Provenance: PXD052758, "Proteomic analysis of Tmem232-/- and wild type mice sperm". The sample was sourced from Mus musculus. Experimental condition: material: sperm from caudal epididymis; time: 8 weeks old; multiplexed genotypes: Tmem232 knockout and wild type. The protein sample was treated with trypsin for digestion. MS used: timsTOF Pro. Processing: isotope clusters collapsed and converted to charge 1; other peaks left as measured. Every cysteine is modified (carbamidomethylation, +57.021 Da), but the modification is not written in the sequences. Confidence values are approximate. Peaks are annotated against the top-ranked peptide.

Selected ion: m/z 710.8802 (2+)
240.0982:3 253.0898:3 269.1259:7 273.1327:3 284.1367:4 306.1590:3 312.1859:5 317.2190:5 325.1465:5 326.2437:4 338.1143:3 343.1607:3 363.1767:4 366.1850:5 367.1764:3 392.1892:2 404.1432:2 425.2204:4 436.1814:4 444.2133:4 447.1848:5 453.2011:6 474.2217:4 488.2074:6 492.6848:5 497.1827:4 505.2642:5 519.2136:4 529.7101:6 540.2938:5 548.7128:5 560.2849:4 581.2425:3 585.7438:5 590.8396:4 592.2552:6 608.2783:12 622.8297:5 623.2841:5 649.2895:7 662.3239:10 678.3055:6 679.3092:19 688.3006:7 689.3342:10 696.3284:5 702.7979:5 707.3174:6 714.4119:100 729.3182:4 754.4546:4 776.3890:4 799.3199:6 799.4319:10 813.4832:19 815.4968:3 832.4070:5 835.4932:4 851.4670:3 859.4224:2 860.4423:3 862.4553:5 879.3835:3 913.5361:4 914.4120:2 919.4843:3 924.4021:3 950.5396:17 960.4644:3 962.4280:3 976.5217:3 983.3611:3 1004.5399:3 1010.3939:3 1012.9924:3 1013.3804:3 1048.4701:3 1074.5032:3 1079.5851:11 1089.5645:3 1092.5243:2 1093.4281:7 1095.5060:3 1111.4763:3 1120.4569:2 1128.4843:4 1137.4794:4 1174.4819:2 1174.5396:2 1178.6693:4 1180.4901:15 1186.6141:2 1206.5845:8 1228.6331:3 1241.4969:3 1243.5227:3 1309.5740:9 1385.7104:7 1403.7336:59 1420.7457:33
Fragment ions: [(714.4119, "y6"), (813.4832, "y7"), (950.5396, "y8"), (1079.5851, "y9"), (540.2938, "y9++"), (608.2783, "b5"), (325.1465, "b3-NH3"), (689.3342, "b6-H2O"), (1228.6331, "b11-H2O"), (1420.7457, "precursor"), (343.1607, "internal-NVE")]
First choice: QNVEHVPLTLDR 85%
Modifications: none; Elemental formula: C61H101N19O20; Theoretical neutral mass: 1419.7470 Da; Matched intensity: 33%; Backbone bonds with an ion: 4 of 11; Source protein: Proteasome subunit beta type-1 (Psmb1, O09061); Location: 186-197; Species: Mus musculus; Neutral mass: 1419.746 Da; Cleavage: one end was not made by the enzyme; Stretches of unproven order: Q1-V3, P7-R12